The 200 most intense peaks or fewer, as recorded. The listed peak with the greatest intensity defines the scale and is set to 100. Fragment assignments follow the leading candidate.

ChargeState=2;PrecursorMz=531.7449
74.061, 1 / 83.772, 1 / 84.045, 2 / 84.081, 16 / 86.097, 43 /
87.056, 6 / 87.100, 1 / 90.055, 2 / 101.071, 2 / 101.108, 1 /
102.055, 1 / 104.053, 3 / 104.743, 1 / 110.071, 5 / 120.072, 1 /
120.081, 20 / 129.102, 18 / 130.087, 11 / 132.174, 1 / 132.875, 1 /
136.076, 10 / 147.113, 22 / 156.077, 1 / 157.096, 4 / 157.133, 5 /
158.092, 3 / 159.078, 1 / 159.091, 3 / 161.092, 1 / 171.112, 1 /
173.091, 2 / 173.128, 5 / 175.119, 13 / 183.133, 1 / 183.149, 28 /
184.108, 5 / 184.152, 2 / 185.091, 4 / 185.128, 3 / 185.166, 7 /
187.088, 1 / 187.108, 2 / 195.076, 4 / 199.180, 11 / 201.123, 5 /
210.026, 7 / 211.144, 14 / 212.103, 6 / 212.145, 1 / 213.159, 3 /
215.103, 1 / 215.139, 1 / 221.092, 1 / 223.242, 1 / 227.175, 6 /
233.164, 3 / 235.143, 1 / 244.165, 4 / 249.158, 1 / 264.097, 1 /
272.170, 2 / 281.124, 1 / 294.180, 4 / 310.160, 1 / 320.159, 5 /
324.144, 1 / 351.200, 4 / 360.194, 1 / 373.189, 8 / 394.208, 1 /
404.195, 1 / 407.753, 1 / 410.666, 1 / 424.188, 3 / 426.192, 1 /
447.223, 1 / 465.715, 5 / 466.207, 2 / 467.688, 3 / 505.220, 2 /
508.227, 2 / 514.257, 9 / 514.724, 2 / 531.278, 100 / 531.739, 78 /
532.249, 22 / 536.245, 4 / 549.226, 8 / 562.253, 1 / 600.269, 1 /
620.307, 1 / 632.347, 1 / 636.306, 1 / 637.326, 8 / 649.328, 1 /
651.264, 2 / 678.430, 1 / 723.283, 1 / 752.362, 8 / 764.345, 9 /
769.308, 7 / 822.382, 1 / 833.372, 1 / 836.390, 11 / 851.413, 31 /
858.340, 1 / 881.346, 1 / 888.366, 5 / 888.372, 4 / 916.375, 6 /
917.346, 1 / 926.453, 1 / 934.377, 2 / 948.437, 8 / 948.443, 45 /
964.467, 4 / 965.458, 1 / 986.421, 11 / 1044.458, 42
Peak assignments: 948.443 is y8+; 86.097 is Imm-L/I; 147.113 is y1+; 120.081 is Imm-F; 129.102 is y1-H2O+; 84.081 is Imm-K-NH3; 130.087 is y1-NH3+; 136.076 is Imm-Y; 764.345 is y6+; 514.257 is y4+; 549.226 is b5+; 769.308 is b7+; 87.056 is a1+; 916.375 is b8+; 212.103 is b2+; 465.715 is y8-H2O++; 184.108 is a2+; 294.180 is y2+; 195.076 is b2-NH3+; 351.200 is y3+; 466.207 is y8-NH3++; 651.264 is y5+; 101.108 is Imm-K; 281.124 is b3-H2O+; 833.372 is y7-H2O+; 87.100 is Imm-L/I iso1; 426.192 is y7++; 394.208 is b4-H2O+
ID: NPSLDYGFK, carrying a sodium ion in place of a proton (+21.982 Da) at an undetermined site (0.90)

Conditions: Origin (species): Arabidopsis thaliana. Proximity labeling (TurboID) was used to identify proteins near the glutaredoxin-like protein ROXY9/CEPD in Arabidopsis roots, to understand how CEPDs activate nitrogen starvation response genes through TGA1/TGA4 transcription factors. Roots from UBQ10:HA2-TurboID-ROXY9 lines (cepd quadruple mutant background) and a UBQ10:HA2-TurboID control line, grown under full-nutrition or full-to-low nitrogen transfer regimes, were biotin-labeled in 4 independent experiments. Sample conditions: strain: Col-0; material: root; treatment: biotin 150 µM, 1 h; extract: streptavidin pull-down of biotinylated proteins. Enzyme used for proteolysis: trypsin. MS used: Q Exactive HF. The peak lists were processed by MaxQuant, which moves fragments of known charge to their 1+ m/z.